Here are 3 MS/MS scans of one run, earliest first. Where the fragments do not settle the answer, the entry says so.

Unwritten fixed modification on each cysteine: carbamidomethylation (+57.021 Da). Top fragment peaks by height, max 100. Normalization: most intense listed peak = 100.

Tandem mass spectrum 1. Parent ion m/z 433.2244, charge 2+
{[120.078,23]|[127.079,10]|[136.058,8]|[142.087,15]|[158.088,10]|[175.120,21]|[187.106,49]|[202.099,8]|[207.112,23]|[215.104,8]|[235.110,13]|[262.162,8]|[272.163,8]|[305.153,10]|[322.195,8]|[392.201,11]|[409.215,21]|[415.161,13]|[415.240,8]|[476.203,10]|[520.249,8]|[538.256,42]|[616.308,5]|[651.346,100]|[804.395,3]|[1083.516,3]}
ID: DVLESFR
Reliability: 70%
Explained peaks: 120.08 (imm. F), 175.12 (y1), 187.11 (a2), 207.11 (int(SF-CO)), 215.10 (b2), 235.11 (int(SF)), 409.22 (y3), 520.25 (y4-H2O), 538.26 (y4), 651.35 (y5)

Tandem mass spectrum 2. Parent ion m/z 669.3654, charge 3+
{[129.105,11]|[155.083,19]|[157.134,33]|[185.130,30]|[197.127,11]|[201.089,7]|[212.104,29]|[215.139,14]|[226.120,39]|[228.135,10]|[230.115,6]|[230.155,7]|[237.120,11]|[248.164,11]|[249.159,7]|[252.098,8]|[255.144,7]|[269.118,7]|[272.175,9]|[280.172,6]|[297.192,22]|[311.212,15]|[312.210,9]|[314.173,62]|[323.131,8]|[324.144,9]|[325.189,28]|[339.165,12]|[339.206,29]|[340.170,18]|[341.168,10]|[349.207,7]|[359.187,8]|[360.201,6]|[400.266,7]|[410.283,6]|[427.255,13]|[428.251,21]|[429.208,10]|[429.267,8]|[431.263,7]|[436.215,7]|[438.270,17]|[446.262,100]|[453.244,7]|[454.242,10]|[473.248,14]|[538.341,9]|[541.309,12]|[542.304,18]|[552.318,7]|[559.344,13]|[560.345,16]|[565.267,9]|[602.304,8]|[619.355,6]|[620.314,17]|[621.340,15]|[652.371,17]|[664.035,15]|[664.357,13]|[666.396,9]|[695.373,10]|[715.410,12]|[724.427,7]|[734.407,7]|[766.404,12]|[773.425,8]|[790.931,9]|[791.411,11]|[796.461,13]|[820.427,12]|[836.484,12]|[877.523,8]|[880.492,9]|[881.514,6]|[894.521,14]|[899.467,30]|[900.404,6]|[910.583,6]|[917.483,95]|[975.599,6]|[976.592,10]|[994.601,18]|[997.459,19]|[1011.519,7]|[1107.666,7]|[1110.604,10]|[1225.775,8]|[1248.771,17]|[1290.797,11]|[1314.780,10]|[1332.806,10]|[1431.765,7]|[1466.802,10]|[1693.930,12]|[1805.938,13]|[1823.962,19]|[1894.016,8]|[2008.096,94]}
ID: no peptide assigned

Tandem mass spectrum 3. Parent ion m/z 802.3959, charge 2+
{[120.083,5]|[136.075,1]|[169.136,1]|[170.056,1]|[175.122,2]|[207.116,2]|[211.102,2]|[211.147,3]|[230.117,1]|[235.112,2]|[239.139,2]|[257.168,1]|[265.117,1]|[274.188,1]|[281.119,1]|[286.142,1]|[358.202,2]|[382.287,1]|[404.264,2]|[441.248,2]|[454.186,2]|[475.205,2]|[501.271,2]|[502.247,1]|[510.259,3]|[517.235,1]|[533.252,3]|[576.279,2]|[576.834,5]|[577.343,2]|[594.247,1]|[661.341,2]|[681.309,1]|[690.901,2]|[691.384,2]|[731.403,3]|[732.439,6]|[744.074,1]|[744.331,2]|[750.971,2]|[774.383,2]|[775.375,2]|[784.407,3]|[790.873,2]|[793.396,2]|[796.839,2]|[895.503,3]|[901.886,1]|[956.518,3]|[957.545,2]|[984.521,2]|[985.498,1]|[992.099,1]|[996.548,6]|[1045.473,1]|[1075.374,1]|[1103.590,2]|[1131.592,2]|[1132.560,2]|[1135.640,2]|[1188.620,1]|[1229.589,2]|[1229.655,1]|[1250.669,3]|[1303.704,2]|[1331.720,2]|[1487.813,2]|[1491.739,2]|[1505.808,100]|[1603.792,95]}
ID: [+42.0106]-T[+79.9663]IDRTYPIFTVR
Reliability: 90%
Chemical formula: C70H111N18O23P
Explained intensity: 43%
Order taken from the database: T1-D3, P7-T10
Explained peaks: 120.08 (imm. F), 136.08 (imm. Y), 175.12 (y1), 239.14 (b2-H3PO4), 274.19 (y2), 358.20 (y3-NH3), 510.26 (b4-H3PO4), 576.83 (y9^2), 732.44 (y6), 774.38 (b6-H3PO4), 793.40 (prec-H2O^2), 895.50 (y7), 984.52 (b8-H3PO4), 996.55 (y8), 1131.59 (b9-H3PO4), 1135.64 (y9-NH3), 1250.67 (y10-NH3), 1331.72 (b11-H3PO4), 1603.79 (prec)

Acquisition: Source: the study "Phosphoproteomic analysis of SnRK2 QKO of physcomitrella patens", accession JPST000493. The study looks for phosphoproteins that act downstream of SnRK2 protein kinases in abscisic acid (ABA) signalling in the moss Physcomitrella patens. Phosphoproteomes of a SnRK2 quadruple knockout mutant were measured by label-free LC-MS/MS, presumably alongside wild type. Phosphopeptide analysis by LC-MS/MS on a TripleTOF 5600; identification with Mascot and label-free quantification with Skyline. Conditions of this sample: organism: Physcomitrella patens. The proteins were cleaved with trypsin. Recorded on TripleTOF 5600.